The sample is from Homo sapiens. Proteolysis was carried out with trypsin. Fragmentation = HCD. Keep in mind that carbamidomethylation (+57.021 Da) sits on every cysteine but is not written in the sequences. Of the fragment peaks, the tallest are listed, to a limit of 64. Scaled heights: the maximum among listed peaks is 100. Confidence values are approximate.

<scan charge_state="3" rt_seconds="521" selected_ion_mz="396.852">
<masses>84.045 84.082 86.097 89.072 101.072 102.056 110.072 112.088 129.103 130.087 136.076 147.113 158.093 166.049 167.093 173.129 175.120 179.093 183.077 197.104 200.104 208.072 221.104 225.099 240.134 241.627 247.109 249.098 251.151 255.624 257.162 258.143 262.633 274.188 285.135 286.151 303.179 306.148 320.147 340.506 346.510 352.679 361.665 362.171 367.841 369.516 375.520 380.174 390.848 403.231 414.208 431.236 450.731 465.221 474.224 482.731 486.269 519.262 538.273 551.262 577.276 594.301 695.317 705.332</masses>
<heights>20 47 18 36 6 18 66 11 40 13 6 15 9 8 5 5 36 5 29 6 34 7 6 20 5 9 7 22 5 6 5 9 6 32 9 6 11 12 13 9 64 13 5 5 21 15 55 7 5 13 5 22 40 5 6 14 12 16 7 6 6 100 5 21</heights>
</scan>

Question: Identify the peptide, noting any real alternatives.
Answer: SHREEM(+15.99)EVR - near certain, 99%

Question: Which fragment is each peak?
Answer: 110.072 -> imm. H, 375.520 -> precursor-CH4SO 3+, 450.731 -> y7-CH4SO 2+, 175.120 -> y1, 274.188 -> y2, 367.841 -> y8 3+, 225.099 -> b2, 84.045 -> imm. E-H2O, 102.056 -> imm. E, 519.262 -> y8-CH4SO 2+, 482.731 -> y7 2+, 403.231 -> y3, 320.147 -> b5 2+, 486.269 -> y4-CH4SO, 112.088 -> imm. R-NH3, 158.093 -> y1-NH3, 247.109 -> b4-NH3 2+, 255.624 -> b4 2+, 197.104 -> a2, 551.262 -> y8 2+, 390.848 -> precursor-H2O 3+, 257.162 -> y2-NH3